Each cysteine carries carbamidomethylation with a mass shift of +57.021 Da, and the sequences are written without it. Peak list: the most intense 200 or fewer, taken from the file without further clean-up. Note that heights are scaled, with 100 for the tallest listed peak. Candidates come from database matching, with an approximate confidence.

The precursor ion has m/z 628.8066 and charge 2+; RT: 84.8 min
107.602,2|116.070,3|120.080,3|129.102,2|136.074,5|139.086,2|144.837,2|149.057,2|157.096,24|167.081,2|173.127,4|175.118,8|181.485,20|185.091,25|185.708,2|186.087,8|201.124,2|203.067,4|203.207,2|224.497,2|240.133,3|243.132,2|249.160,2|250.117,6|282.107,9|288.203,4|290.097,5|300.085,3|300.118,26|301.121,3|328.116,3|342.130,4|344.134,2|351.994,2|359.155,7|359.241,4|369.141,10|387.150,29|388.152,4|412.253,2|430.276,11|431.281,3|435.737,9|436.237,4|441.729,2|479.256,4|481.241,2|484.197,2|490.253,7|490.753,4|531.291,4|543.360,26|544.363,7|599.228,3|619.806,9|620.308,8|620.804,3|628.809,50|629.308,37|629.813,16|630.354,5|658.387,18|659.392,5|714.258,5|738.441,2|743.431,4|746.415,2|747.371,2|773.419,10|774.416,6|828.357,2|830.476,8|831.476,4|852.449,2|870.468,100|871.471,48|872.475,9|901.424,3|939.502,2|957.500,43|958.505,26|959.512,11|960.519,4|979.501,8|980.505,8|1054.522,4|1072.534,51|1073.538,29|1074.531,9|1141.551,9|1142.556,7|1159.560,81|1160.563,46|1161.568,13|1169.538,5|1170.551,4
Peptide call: PSDSPDDIAALR
Confidence in the match: firm, 99%
Elemental formula: C52H85N15O21; Calculated mass: 1255.6044 Da; Mass error: -4.6 ppm; Backbone bonds with an ion: 11 of 11; Protein match: Leucine--tRNA ligase, cytoplasmic (LARS1, Q9P2J5); Position in protein: 393-404; Taxon: Homo sapiens; Precursor neutral mass: 1255.599 Da; Specificity: one end was not made by the enzyme
Explained peaks: 157.096 = a2, 167.081 = b2-H2O, 175.118 = y1, 185.091 = b2, 203.067 = SD internal, 282.107 = b3-H2O, 288.203 = y2, 290.097 = SDS internal, 300.118 = b3, 301.121 = b3 isotope, 328.116 = PDD internal, 359.155 = a4, 359.241 = y3, 369.141 = b4-H2O, 387.150 = b4, 388.152 = b4 isotope, 430.276 = y4, 431.281 = y4 isotope, 435.737 = y8++, 436.237 = y8++ isotope, 479.256 = y9++, 484.197 = b5, 543.360 = y5, 544.363 = y5 isotope, 599.228 = b6, 619.806 = precursor-H2O++, 620.308 = precursor-H2O++ isotope, 620.804 = precursor-H2O++ 2nd isotope, 628.809 = precursor++, 629.308 = precursor++ isotope, 629.813 = precursor++ 2nd isotope, 658.387 = y6, 659.392 = y6 isotope, 714.258 = b7, 773.419 = y7, 774.416 = y7 isotope, 852.449 = y8-H2O, 870.468 = y8, 871.471 = y8 isotope, 872.475 = y8 2nd isotope, 939.502 = y9-H2O, 957.500 = y9, 958.505 = y9 isotope, 959.512 = y9 2nd isotope, 960.519 = y9 3rd isotope, 1054.522 = y10-H2O, 1072.534 = y10, 1073.538 = y10 isotope, 1141.551 = y11-H2O, 1142.556 = y11-H2O isotope, 1159.560 = y11, 1160.563 = y11 isotope, 1161.568 = y11 2nd isotope

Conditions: The sample analysed here came from Homo sapiens. Recorded for this sample: strain: HEK293T; material: cells; genotype: overexpression of FLAG-tagged LARS; extract: anti-FLAG affinity purification, in-gel digest of LARS band. enzyme=trypsin. Tandem mass spectra were obtained on Orbitrap Eclipse.